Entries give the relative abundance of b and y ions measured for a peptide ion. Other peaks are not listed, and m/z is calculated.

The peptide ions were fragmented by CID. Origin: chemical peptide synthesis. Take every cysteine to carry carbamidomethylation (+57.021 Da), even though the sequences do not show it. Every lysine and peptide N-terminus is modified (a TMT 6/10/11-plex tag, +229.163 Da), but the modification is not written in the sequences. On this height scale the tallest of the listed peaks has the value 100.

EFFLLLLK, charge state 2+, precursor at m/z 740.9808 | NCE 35
358.2676	1	y4++
359.2128	44	b1+
376.2757	70	y1+
488.3438	4	y6++
489.3598	88	y2+
506.2812	43	b2+
602.4438	83	y3+
653.3496	95	b3+
715.5280	91	y4+
766.4337	96	b4+
828.6120	56	y5+
879.5178	100	b5+
975.6804	41	y6+
992.6018	89	b6+
1105.6859	46	b7+
1122.7488	54	y7+

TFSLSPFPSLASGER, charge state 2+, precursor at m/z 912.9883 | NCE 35
331.2179	10	b1+
361.1830	1	y3+
448.2150	3	y4+
478.2863	15	b2+
519.2521	5	y5+
565.3184	39	b3+
632.3362	6	y6+
678.4024	37	b4+
719.3682	3	y7+
747.8830	13	y14++
765.4344	63	b5+
816.4210	29	y8+
862.4872	2	b6+
963.4894	7	y9+
1009.5556	29	b7+
1060.5422	100	y10+
1147.5742	66	y11+
1193.6404	4	b9+
1260.6583	19	y12+
1306.7245	5	b10+
1347.6903	22	y13+
1377.7616	5	b11+
1464.7936	3	b12+
1494.7587	20	y14+
1650.8577	8	b14+

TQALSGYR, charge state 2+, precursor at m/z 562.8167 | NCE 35
175.1190	28	y1+
298.1635	2	y5++
331.2179	29	b1+
338.1823	3	y2+
395.2037	12	y3+
459.2765	35	b2+
482.2358	28	y4+
530.3136	100	b3+
595.3198	23	y5+
643.3976	92	b4+
666.3569	43	y6+
730.4297	65	b5+
787.4511	97	b6+
794.4155	61	y7+
950.5145	70	b7+

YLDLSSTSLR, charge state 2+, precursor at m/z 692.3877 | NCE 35
375.2350	1	y3+
393.2336	12	b1+
476.2827	1	y4+
506.3176	7	b2+
563.3148	3	y5+
621.3445	99	b3+
650.3468	7	y6+
734.4286	7	b4+
763.4308	100	y7+
821.4606	7	b5+
878.4578	11	y8+
908.4927	4	b6+
991.5419	15	y9+
1009.5403	3	b7+
1096.5724	4	b8+
1209.6565	5	b9+

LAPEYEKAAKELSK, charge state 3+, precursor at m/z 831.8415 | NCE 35
343.2543	15	b1+
376.2757	13	y1+
414.2914	32	b2+
463.3078	5	y2+
531.8498	1	y5++
567.3683	4	y6++
576.3918	11	y3+
602.8869	4	y7++
640.3867	12	b4+
645.3789	7	b7++
680.8975	7	b8++
705.4344	10	y4+
716.4160	7	b9++
781.5159	26	y8++
803.4501	11	b5+
846.0372	5	y9++
895.0450	11	b10++
927.5688	21	y10++
932.4927	10	b6+
959.5663	23	b11++
992.0901	4	y11++
1016.1083	10	b12++
1040.6165	100	y12++
1059.6243	11	b13++
1062.6923	6	y5+
1076.1350	28	y13++
1133.7294	12	y6+
1204.7666	6	y7+
1289.7506	1	b7+
1360.7877	1	b8+
1431.8248	1	b9+

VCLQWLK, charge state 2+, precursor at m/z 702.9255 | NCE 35
329.2386	34	b1+
376.2757	64	y1+
402.2525	3	y4++
489.2693	100	b2+
602.3533	33	b3+
675.4391	76	y3+
730.4119	75	b4+
803.4977	46	y4+
916.4912	95	b5+
1029.5753	58	b6+
1076.6124	100	y6+

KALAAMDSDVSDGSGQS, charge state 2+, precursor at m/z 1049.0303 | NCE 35
435.1834	2	y5+
550.2103	2	y6+
587.4281	13	b1+
623.8651	4	b8++
637.2424	6	y7+
658.4652	9	b2+
681.3786	80	b9++
730.9128	20	b10++
736.3108	5	y8+
771.5493	15	b3+
774.4288	9	b11++
831.9423	100	b12++
842.5864	21	b4+
851.3377	2	y9+
860.4530	13	b13++
903.9691	18	b14++
913.6235	25	b5+
932.4797	13	b15++
938.3698	6	y10+
996.5090	80	b16++
1159.6909	53	b7+
1184.4371	2	y12+
1246.7230	6	b8+
1255.4742	2	y13+
1326.5115	1	y14+
1361.7499	31	b9+
1460.8184	26	b10+
1547.8503	7	b11+
1662.8773	7	b12+
1719.8988	2	b13+
1863.9523	1	b15+

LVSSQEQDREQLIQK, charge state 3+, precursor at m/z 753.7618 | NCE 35
343.2543	24	b1+
365.7549	1	y4++
376.2757	42	y1+
442.3227	22	b2+
494.3055	4	y6++
504.3343	36	y2+
529.3547	16	b3+
572.3560	100	y7++
616.3867	16	b4+
617.4184	33	y3+
629.8694	7	y8++
636.8409	21	b9++
693.8987	40	y9++
701.3622	18	b10++
730.5024	30	y4+
758.4200	3	y10++
765.3915	16	b11++
822.4493	34	y11++
858.5610	15	y5+
865.9653	21	y12++
873.4879	31	b6+
878.4756	30	b13++
909.4814	61	y13++
942.5048	31	b14++
959.0156	100	y14++
987.6036	18	y6+
1001.5465	12	b7+
1116.5735	52	b8+
1143.7047	7	y7+
1258.7317	3	y8+
1529.7758	1	b11+
1642.8597	1	b12+
1755.9438	1	b13+

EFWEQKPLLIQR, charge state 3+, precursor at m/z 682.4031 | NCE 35
303.1775	2	y2+
359.2128	16	b1+
416.2616	4	y3+
506.2812	16	b2+
529.3456	5	y4+
548.8738	8	y7++
612.9031	53	y8++
642.4297	2	y5+
653.8635	100	b6++
692.3605	12	b3+
702.3898	5	b7++
739.4825	52	y6+
758.9318	47	b8++
770.4641	19	y10++
815.4739	64	b9++
821.4031	28	b4+
843.9983	45	y11++
872.0159	40	b10++
936.0452	34	b11++
949.4617	11	b5+
1096.7404	2	y7+
1224.7990	1	y8+
1306.7196	1	b6+

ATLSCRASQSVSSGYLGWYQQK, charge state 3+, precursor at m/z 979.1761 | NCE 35
301.2073	2	b1+
376.2757	20	y1+
402.2550	4	b2+
459.7551	3	b6++
504.3343	20	y2+
515.3391	4	b3+
538.7896	2	b8++
576.3242	4	y7++
602.3711	6	b4+
602.8189	10	b9++
632.3929	28	y3+
646.3350	10	b10++
657.8558	3	y8++
686.3666	5	y9++
695.8691	16	b11++
729.8826	4	y10++
739.3851	16	b12++
762.4017	3	b5+
773.3986	2	y11++
782.9012	8	b13++
795.4562	55	y4+
811.4119	42	b14++
822.9328	2	y12++
866.4488	5	y13++
892.9435	100	b15++
918.5029	3	b6+
930.4781	5	y14++
949.4856	61	b16++
981.5355	2	y5+
989.5400	2	b7+
1009.5127	3	y16++
1038.5570	69	y6+
1071.0360	37	b18++
1076.5720	3	b8+
1087.5632	6	y17++
1151.6411	22	y7+
1152.5676	42	b19++
1167.5786	4	y18++
1204.6306	9	b9+
1211.0946	15	y19++
1216.5969	19	b20++
1267.6366	11	y20++
1280.6262	21	b21++
1291.6626	3	b10+
1314.7043	7	y8+
1318.1604	26	y21++
1371.7258	13	y9+
1390.7310	89	b11+
1458.7579	7	y10+
1477.7631	3	b12+
1545.7899	11	y11+
1564.7950	4	b13+
1621.8165	2	b14+
1644.8583	1	y12+
1731.8904	2	y13+
1784.8799	6	b15+
1897.9639	2	b16+
1954.9854	2	b17+